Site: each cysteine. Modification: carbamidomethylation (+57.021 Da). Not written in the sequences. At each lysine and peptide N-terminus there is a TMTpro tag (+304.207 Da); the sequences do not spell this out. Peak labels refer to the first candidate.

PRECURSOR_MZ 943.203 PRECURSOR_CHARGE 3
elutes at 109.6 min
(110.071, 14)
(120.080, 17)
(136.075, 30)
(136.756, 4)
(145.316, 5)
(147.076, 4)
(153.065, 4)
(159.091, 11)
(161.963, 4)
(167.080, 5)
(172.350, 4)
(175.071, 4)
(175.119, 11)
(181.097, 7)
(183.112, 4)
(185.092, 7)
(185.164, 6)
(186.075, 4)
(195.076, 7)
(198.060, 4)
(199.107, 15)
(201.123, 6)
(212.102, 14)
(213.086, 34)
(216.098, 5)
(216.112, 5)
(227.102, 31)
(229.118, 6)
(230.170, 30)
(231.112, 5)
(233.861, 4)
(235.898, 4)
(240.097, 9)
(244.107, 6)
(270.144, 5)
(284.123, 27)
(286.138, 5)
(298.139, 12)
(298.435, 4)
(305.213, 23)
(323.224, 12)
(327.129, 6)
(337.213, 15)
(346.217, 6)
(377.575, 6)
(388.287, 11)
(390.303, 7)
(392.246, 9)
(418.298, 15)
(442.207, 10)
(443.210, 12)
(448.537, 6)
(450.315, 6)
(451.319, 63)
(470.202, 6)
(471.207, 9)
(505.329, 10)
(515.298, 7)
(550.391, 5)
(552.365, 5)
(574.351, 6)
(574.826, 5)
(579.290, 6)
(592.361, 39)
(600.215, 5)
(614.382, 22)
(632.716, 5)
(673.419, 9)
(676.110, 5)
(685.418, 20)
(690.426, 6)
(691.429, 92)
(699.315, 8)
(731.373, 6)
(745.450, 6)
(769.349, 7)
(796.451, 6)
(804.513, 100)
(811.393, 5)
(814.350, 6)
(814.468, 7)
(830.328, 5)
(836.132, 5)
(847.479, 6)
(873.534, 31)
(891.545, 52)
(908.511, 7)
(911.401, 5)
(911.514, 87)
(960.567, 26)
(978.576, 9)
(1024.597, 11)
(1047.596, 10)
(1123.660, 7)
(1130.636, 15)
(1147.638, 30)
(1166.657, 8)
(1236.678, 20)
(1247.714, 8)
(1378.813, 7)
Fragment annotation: 451.319 is y1 +K; 614.382 is y2 +Y; 685.418 is y3 +A; 814.468 is y4 +E; 911.514 is y5 +P; 1024.597 is y6 +I; 1236.678 is y8 +PD; 392.246 is b1 +S; 505.329 is b2 +L; 592.361 is b3 +S; 691.429 is b4 +V; 804.513 is b5 +L; 891.545 is b6 +S; 978.576 is b7 +S; 1166.657 is b9 +ST; 1378.813 is b11 +VI; 796.451 is y4-18; 574.351 is b3-18; 673.419 is b4-18; 873.534 is b6-18; 960.567 is b7-18; 1047.596 is b8-18; 1247.714 is b10-18; 147.076 is int SS-28; 175.071 is int SS; 183.112 is int LS-18; 185.092 is int PD-28; 199.107 is int PE-28; 201.123 is int LS; 212.102 is int NP; 213.086 is int PD; 227.102 is int PE; 229.118 is int DI; 298.139 is int PEA; 327.129 is int NPD; 136.075 is imm. Y; 305.213 is cleaved tag
Top hit: SLSVLSSSTVIVNPDIPEAYK
Conf.: high, 99%
Alternatives: none
Modifications: only the fixed ones; Calculated monoisotopic mass: 2826.5876 Da; Cleavages seen: 16 of 20; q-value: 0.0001; Source protein: Replication protein A 70 kDa DNA-binding subunit (Rpa1, Q8VEE4); Species: Mus musculus; Precursor neutral mass: 2826.587 Da

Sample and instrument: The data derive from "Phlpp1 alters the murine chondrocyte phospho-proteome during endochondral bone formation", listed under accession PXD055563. The biological material was derived from Mus musculus. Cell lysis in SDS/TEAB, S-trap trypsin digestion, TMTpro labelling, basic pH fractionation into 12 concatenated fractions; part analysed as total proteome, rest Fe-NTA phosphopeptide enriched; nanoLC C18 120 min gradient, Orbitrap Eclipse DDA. Recorded for this sample: material: chondrocytes; extract: total protein (unenriched); fraction: 11. The peptides come from proteins digested with trypsin.